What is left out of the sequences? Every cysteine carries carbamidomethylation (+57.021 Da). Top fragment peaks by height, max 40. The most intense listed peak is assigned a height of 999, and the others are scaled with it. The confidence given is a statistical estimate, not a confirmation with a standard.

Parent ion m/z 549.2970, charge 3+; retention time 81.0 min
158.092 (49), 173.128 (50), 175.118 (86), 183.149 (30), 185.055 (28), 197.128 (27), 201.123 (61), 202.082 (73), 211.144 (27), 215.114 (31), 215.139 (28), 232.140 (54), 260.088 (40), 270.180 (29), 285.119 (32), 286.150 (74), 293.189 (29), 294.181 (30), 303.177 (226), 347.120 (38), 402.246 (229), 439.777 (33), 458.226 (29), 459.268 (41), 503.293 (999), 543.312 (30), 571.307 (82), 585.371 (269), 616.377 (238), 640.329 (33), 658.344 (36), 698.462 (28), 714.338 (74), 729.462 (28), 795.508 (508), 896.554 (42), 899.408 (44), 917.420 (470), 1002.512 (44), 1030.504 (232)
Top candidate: KAEEISSGDLITVAGR
How sure: 99%
PTMs: none
Formula: C69H120N20O26
Error: +0.6 ppm
Share of listed intensity explained: 72%
Backbone bonds with an ion: 10 of 15
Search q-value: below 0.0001
Source protein: Pyruvate dehydrogenase E1 component (B9G79_16325, A0A1Z3NC53)
Precursor neutral mass: 1644.869 Da
Residues the ladder does not order: K1-E4, S7-D9
Interpreted peaks:
175.118	y1 +R
232.140	y2 +G
303.177	y3 +A
402.246	y4 +V
503.293	y5 +T
616.377	y6 +I
729.462	y7 +L
458.226	b4
571.307	b5 +I
658.344	b6 +S
917.420	b9 +SGD
1030.504	b10 +L
158.092	y1-NH3
215.114	y2-NH3
286.150	y3-NH3
640.329	b6-H2O
899.408	b9-H2O
543.312	a5
1002.512	a10
173.128	internal-IS-CO
197.128	internal-IT-H2O
201.123	internal-IS
215.139	internal-IT
260.088	internal-SGD
347.120	internal-SSGD

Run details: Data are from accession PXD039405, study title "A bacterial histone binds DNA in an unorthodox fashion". Conditions of this sample: organism: Bdellovibrio bacteriovorus; material: cells; extract: whole cell extract; method: Q Exactive, HCD, 120 min gradient. The peptides come from proteins digested with trypsin. Fragmentation method: HCD.